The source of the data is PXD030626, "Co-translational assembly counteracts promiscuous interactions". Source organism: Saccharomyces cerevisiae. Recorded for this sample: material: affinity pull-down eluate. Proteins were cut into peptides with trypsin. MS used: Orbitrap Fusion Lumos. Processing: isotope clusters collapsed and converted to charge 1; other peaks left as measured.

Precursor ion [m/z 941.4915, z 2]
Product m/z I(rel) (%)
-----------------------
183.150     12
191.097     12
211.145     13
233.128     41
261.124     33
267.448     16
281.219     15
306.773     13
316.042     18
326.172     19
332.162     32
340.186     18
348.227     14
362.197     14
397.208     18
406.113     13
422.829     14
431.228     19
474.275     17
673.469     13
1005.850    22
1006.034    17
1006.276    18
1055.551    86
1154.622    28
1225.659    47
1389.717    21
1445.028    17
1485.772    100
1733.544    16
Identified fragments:
1485.77: y12+
1055.55: y8+
1225.66: y10+
233.13: internal-PY-CO
261.12: internal-PY
332.16: internal-APY
1154.62: y9+
431.23: internal-PYAV
326.17: b3+
397.21: b4+
Possible identities:
- (pyro)-QTLAPYAVLSQFYELR 90%
Elemental formula: C89H132N20O25
Theoretical neutral mass: 1880.9672 Da
Precursor mass error: +0.6 ppm
Share of listed intensity explained: 58%
Bonds covered: 5 of 15
From protein: Nucleoporin NUP85 (NUP85, P46673)
Observed mass: 1880.968 Da